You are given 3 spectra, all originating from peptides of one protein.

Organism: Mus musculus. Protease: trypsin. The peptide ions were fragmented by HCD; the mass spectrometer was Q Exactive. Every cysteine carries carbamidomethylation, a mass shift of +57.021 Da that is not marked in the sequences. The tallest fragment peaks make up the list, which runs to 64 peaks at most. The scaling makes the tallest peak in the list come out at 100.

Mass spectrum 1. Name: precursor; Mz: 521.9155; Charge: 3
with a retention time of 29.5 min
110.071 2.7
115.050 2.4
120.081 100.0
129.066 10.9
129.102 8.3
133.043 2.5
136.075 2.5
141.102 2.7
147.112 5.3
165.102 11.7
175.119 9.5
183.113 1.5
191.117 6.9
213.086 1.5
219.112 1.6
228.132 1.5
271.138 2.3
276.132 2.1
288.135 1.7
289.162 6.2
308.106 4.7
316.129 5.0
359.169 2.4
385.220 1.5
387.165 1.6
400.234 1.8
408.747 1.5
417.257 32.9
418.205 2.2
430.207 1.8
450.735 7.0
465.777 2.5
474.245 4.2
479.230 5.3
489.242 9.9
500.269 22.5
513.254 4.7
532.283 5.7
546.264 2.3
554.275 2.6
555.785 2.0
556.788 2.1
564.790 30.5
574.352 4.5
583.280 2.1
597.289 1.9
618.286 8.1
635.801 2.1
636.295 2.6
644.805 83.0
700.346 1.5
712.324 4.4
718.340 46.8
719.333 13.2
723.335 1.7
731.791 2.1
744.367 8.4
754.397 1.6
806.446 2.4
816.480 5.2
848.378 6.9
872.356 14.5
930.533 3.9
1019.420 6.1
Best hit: GAFCEVRPDDK[GG]R - 99%
Explained peaks:
175.119: y1+
417.257: y2+
532.283: y3+
744.367: y5+
450.735: y6++
500.269: y7++
564.790: y8++
644.805: y9++
430.207: y9+++
718.340: y10++
479.230: y10+++
129.066: b2+
276.132: b3+
400.234: y2-NH3+
555.785: y8-H2O++
635.801: y9-H2O++
636.295: y9-NH3++
191.117: AF-CO internal
213.086: PD internal
219.112: AF internal
308.106: FC internal
385.220: EVR internal
120.081: Imm-F
133.043: Imm-C(cam)

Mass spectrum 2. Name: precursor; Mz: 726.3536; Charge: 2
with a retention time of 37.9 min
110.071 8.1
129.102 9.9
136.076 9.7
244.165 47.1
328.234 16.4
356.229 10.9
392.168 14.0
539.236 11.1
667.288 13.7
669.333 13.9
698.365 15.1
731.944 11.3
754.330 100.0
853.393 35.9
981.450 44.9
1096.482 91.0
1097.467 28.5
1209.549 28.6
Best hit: K[GG]LDQVSQFGCR - 99%
Explained peaks:
392.168: y3+
539.236: y4+
667.288: y5+
754.330: y6+
853.393: y7+
981.450: y8+
1096.482: y9+
1209.549: y10+
356.229: b2+
698.365: b5+
328.234: a2+

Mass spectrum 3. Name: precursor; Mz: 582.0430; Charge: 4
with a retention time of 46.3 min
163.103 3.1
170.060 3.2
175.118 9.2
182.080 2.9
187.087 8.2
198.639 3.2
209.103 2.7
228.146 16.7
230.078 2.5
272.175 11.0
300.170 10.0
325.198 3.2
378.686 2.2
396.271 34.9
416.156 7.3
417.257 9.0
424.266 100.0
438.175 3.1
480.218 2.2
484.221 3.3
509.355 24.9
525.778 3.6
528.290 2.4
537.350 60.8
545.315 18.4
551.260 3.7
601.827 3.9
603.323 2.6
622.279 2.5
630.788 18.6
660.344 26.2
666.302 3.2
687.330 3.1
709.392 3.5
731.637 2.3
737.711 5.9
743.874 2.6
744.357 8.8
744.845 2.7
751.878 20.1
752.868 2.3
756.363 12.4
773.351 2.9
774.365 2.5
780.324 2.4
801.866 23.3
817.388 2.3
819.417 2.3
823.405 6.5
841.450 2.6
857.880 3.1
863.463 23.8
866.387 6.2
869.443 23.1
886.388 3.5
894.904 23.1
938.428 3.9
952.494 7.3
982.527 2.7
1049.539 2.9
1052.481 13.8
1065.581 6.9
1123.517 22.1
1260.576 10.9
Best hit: RAPVIWDNIHANDYDQK[GG]R - 99%
Explained peaks:
175.118: y1+
417.257: y2+
545.315: y3+
660.344: y4+
823.405: y5+
938.428: y6+
1052.481: y7+
1123.517: y8+
1260.576: y9+
630.788: y9++
687.330: y10++
744.357: y11++
801.866: y12++
894.904: y13++
228.146: b2+
325.198: b3+
163.103: b3++
424.266: b4+
537.350: b5+
952.494: b8+
1065.581: b9+
601.827: b10++
751.878: b13++
528.290: y3-NH3+
622.279: y9-NH3++
886.388: y13-NH3++
396.271: a4+
509.355: a5+
209.103: HA internal
230.078: DN internal
272.175: IW-CO internal
300.170: IW internal
416.156: WDN internal
438.175: HAND internal
480.218: DNIH internal

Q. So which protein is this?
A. Protein O-GlcNAcase (Oga, Q9EQQ9).

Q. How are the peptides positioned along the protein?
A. KLDQVSQFGCR (157-167), RAPVIWDNIHANDYDQKR (273-290), GAFCEVRPDDKR (875-886).

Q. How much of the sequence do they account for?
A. They account for 41 of the protein's 916 residues (4%).